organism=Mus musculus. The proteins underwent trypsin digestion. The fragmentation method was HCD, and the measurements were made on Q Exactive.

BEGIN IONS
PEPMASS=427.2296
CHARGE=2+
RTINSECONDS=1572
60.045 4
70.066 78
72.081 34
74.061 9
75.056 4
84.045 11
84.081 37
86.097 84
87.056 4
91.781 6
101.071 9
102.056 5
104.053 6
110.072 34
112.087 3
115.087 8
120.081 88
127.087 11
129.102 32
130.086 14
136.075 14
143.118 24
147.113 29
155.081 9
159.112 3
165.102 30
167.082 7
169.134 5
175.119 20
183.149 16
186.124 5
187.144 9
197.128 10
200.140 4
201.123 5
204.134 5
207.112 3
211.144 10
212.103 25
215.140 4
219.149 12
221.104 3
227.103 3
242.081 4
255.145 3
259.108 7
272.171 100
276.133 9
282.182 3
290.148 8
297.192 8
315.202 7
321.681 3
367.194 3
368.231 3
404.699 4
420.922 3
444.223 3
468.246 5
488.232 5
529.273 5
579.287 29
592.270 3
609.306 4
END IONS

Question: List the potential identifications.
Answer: GGPLAADPR
Confidence in the match: 95%

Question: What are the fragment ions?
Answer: {"y1 +R": 175.12, "y2 +P": 272.17, "y5 +AAD": 529.27, "y6(2+) +L": 321.68, "b3 +GGP": 212.10, "y2-NH3": 255.15, "a2": 87.06, "int PLA": 282.18, "int PLAAD": 468.25, "imm. P": 70.07, "imm. L/I": 86.10, "imm. R-NH3": 112.09}

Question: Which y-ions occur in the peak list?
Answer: y1, y2, y5 and y6.